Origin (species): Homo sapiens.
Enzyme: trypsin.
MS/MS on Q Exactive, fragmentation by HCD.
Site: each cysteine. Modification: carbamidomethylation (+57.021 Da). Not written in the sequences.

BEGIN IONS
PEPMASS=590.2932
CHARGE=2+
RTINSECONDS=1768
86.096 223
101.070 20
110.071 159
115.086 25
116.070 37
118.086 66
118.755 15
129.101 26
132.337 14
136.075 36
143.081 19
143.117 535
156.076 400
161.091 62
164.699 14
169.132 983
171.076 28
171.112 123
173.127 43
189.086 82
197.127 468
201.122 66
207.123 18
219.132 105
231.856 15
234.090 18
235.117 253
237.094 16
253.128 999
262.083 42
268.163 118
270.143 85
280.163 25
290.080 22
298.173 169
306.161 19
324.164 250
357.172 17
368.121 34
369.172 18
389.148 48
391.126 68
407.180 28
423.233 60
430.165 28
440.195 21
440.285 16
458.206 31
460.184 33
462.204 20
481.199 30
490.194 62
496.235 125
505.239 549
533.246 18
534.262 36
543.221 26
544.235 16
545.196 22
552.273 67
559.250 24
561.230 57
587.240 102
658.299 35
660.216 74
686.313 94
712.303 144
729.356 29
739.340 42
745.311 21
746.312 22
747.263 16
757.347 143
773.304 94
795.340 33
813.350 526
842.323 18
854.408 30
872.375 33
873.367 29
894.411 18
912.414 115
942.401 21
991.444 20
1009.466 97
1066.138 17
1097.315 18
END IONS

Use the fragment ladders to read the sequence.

Precursor m/z = 590.2932, charge = 2+, neutral mass = 1178.572 Da.

y series | from C-terminus | start H2O + H+ (19.018):
y1 156.076: +137.058 = H
y2 253.128: +97.052 = P
y3 324.164: +71.036 = A
y4 423.233: +99.069 = V
y5 552.273: +129.040 = E
y6 712.303: +160.030 = C(+57.02)
y7 813.350: +101.047 = T
y8 912.414: +99.064 = V
y9 1009.466: +97.052 = P
Interval from the last y ion to the full peptide (MH+): 170.11 = a gap that fits A + V, or G + L/I (order open)

From the N-terminus, the b series, with one proton (1.007) as its origin:
b2 171.112: +170.105 = a gap that fits A + V, or G + L/I (order open)
b3 268.163: +97.051 = P
b? 757.347: +489.184 = a gap that this step does not resolve

What the steps support is [gap 170.105]PVTCEVAPH; they leave the rest open.

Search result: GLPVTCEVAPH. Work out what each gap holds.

- GL: calculated 170.106, observed 170.105
The whole peptide comes to 1178.575 Da, against 1178.572 measured.

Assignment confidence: almost certain, 99%
Peak labels:
mz,ion
156.076,y1 +H
253.128,y2 +P
324.164,y3 +A
423.233,y4 +V
552.273,y5 +E
712.303,y6 +C
813.350,y7 +T
407.180,y7++
912.414,y8 +V
1009.466,y9 +P
505.239,y9++
171.112,b2 +GL
268.163,b3 +P
757.347,b7
235.117,y2-H2O
534.262,y5-H2O
795.340,y7-H2O
894.411,y8-H2O
496.235,y9-H2O++
739.340,b7-H2O
143.117,a2
729.356,a7
169.132,internal PV-CO
173.127,internal VT-CO
197.127,internal PV
201.122,internal VT
234.090,internal TC-CO
262.083,internal TC
280.163,internal PVT-H2O
290.080,internal CE
298.173,internal PVT
389.148,internal CEV
391.126,internal TCE
458.206,internal PVTC
460.184,internal CEVA
490.194,internal VTCE
686.313,internal PVTCEV
86.096,immonium L/I
110.071,immonium H